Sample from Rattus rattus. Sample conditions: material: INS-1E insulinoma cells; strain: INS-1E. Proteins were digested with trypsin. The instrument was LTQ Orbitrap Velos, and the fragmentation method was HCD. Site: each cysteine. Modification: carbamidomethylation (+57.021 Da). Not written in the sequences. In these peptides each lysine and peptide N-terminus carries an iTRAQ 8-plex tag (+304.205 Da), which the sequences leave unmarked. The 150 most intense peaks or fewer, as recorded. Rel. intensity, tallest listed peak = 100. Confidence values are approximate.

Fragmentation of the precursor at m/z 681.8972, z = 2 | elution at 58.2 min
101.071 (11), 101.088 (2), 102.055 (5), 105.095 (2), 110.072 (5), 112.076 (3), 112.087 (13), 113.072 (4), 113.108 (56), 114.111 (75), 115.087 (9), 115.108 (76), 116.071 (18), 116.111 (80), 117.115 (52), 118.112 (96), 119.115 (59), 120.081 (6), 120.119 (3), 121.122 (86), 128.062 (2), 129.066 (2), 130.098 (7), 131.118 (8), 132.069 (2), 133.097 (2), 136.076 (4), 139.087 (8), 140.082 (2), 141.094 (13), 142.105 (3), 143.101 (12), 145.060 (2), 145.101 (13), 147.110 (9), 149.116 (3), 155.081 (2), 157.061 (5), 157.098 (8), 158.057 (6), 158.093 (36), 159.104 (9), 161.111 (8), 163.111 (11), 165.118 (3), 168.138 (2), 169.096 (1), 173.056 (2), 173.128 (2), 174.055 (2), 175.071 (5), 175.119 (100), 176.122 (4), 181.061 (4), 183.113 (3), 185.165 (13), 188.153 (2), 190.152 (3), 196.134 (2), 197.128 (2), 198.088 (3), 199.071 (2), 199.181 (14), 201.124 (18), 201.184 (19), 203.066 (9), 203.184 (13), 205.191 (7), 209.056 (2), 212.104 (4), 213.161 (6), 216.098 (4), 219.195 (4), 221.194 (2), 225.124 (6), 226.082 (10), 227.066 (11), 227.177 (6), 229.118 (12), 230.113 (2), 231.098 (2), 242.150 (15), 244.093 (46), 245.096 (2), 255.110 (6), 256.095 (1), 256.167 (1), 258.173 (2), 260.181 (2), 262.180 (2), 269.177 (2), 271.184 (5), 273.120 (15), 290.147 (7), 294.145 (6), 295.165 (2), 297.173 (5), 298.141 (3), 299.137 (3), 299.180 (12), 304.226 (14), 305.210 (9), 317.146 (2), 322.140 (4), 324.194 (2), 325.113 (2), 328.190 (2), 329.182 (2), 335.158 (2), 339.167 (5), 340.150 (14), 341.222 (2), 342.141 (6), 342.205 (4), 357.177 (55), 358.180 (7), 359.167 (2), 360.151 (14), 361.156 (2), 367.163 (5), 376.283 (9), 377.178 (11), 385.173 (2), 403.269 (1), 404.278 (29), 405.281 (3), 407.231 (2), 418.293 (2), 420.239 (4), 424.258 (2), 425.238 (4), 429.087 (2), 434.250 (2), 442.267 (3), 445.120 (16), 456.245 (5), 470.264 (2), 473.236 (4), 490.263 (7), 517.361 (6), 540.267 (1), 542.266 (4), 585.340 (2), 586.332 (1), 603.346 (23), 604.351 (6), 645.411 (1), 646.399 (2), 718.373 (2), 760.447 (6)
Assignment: VLQDLLSDR
Estimated probability: 99%
Modified residues: only the fixed ones; Formula: C52[13C]7H103N16[15N]O19; Calculated mass: 1361.7821 Da; Intensity explained: 61%; Backbone bonds with an ion: 8 of 8; Observed mass: 1361.780 Da
Ions assigned:
* 101.07 = Q immonium
* 112.09 = R-NH3 immonium
* 113.11 = reporter
* 114.11 = reporter
* 115.11 = reporter
* 116.11 = reporter
* 117.12 = reporter
* 118.11 = reporter
* 119.12 = reporter
* 120.12 = reporter
* 121.12 = reporter
* 158.09 = y1-NH3
* 175.12 = y1
* 176.12 = y1 iso1
* 273.12 = y2-NH3
* 290.15 = y2
* 305.21 = intact tag
* 342.21 = internal DLL
* 357.18 = internal LQD
* 358.18 = internal LQD iso1
* 359.17 = y3-H2O
* 360.15 = y3-NH3
* 361.16 = y3-NH3 iso1
* 376.28 = a1
* 377.18 = y3
* 404.28 = b1
* 405.28 = b1 iso1
* 470.26 = internal LQDL
* 473.24 = y4-NH3
* 490.26 = y4
* 517.36 = b2
* 585.34 = y5-H2O
* 603.35 = y5
* 604.35 = y5 iso1
* 645.41 = b3
* 718.37 = y6
* 760.45 = b4